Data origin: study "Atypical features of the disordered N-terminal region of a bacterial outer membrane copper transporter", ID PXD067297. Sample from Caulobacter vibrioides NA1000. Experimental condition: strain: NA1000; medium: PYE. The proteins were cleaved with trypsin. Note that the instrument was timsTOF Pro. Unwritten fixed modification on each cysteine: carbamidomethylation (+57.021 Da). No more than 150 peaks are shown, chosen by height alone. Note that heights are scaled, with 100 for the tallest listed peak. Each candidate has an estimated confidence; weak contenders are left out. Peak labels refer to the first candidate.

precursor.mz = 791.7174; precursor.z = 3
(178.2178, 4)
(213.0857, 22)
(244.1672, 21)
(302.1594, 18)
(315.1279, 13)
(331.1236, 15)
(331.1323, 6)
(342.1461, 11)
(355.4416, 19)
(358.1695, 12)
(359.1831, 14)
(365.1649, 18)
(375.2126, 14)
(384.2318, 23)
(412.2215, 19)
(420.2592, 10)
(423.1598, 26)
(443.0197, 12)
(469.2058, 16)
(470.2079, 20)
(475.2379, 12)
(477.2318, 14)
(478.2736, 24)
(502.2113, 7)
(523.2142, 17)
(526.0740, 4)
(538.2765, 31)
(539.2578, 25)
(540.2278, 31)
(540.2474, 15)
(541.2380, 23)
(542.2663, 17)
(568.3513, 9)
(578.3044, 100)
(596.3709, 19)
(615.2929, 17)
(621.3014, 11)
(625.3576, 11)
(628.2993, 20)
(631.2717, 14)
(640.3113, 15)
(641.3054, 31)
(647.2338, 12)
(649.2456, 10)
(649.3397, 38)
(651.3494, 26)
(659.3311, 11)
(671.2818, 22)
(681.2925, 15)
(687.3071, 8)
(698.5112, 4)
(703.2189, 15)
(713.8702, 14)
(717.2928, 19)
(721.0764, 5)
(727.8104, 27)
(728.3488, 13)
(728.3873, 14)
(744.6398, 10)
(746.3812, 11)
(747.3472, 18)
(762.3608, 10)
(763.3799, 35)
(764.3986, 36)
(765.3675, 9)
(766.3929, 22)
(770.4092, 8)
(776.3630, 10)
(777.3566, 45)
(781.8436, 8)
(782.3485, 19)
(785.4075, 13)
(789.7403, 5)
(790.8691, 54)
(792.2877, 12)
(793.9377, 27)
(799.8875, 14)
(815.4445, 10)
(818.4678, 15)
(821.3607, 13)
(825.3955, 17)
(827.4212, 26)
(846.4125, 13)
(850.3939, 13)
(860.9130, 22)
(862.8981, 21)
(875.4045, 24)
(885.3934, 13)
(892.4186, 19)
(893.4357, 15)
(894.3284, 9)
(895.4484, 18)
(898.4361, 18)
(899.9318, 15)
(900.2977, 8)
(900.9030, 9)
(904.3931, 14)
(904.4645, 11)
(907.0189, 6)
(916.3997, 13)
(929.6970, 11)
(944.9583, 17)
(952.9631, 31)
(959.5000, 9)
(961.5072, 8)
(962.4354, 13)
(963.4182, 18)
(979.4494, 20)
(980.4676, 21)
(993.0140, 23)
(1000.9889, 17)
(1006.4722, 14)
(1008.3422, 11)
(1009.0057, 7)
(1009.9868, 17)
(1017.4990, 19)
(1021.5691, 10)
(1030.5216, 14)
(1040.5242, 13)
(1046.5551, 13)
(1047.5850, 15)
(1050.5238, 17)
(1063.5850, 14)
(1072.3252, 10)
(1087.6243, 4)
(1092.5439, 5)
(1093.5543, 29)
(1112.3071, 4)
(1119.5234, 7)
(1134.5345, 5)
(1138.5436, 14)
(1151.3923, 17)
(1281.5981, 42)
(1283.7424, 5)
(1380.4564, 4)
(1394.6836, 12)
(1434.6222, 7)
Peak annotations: b2 213.0857, internal ENA 315.1279, internal SEN 331.1236, internal TGAQ 358.1695, b5 469.2058, internal FLSE 477.2318, b6-NH3 523.2142, b11 2+ 539.2578, b6 540.2474, y5 578.3044, b7-H2O 621.3014, y12-NH3 2+ 640.3113, b13 2+ 641.3054, y6 649.3397, y7 763.3799, b8 776.3630, b17 2+ 862.8981, y8-NH3 875.4045, y8 892.4186, b18 2+ 898.4361, y18 2+ 952.9631, y9-NH3 962.4354, y9 979.4494, y10 1092.5439, b12 1134.5345, b13 1281.5981, b14 1394.6836
First choice: (pyro)-QTGAQAVHPGFGFLSENAGFAQR (confidence 90%)
Modified residues: cyclisation to pyroglutamate on the N-terminus
Formula: C106H153N31O32
Error: +0.2 ppm
Explained intensity: 26%
Protein: propionyl-CoA carboxylase (CCNA_02261, A0A0H3CA85)
Precursor neutral mass: 2372.130 Da